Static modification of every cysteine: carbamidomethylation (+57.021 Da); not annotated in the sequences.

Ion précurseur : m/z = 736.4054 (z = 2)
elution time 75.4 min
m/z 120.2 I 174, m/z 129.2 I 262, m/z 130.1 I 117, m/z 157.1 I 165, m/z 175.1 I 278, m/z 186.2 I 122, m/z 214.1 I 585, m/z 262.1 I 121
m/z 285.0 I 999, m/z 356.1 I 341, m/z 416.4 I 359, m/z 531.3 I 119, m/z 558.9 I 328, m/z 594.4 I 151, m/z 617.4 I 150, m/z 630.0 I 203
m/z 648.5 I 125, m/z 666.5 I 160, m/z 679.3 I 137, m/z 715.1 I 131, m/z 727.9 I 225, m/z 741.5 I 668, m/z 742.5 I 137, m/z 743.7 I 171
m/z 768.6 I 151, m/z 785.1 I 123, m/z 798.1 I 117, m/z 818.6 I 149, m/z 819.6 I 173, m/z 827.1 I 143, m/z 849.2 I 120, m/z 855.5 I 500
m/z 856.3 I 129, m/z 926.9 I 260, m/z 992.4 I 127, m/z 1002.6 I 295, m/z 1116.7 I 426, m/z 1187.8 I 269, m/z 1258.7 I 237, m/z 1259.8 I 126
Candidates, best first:
1. [Carbamyl]-AVAANFNPLDLKR | 85%
2. anything else | 15%
Chemical formula: C65H106N20O19
Calculated monoisotopic mass: 1470.7943 Da
Error: +1.3 ppm
Explained intensity: 71%
Bond coverage: 10 of 12
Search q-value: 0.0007
Protein match: Chaperonin GroEL (groL, A0AAX3WAC8)
Position in protein: 106-118
Species: Methylorubrum extorquens
Observed mass: 1470.796 Da
Assigned peaks:
m/z 120.2 I 174 "immonium F", m/z 129.2 I 262 "none", m/z 130.1 I 117 "none", m/z 157.1 I 165 "y1-H2O", m/z 175.1 I 278 "y1", m/z 186.2 I 122 "a2", m/z 214.1 I 585 "b2", m/z 262.1 I 121 "none"
m/z 285.0 I 999 "b3", m/z 356.1 I 341 "b4", m/z 416.4 I 359 "y3", m/z 531.3 I 119 "y4", m/z 558.9 I 328 "y9²⁺", m/z 594.4 I 151 "y10²⁺", m/z 617.4 I 150 "b6", m/z 630.0 I 203 "y11²⁺"
m/z 648.5 I 125 "none", m/z 666.5 I 160 "none", m/z 679.3 I 137 "y12²⁺", m/z 715.1 I 131 "none", m/z 727.9 I 225 "none", m/z 741.5 I 668 "y6", m/z 742.5 I 137 "y6 M+1", m/z 743.7 I 171 "none"
m/z 768.6 I 151 "none", m/z 785.1 I 123 "none", m/z 798.1 I 117 "none", m/z 818.6 I 149 "none", m/z 819.6 I 173 "none", m/z 827.1 I 143 "none", m/z 849.2 I 120 "none", m/z 855.5 I 500 "y7"
m/z 856.3 I 129 "none", m/z 926.9 I 260 "none", m/z 992.4 I 127 "none", m/z 1002.6 I 295 "y8", m/z 1116.7 I 426 "y9", m/z 1187.8 I 269 "y10", m/z 1258.7 I 237 "y11", m/z 1259.8 I 126 "y11 M+1"

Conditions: The sample originates from Methylorubrum extorquens PA1. Conditions of this sample: strain: PA1; material: bacterial cells. The proteins were cleaved with trypsin. Fragmentation was carried out by HCD, with Orbitrap Fusion as the instrument. Low-resolution MS/MS; allow 0.5 m/z on fragment masses.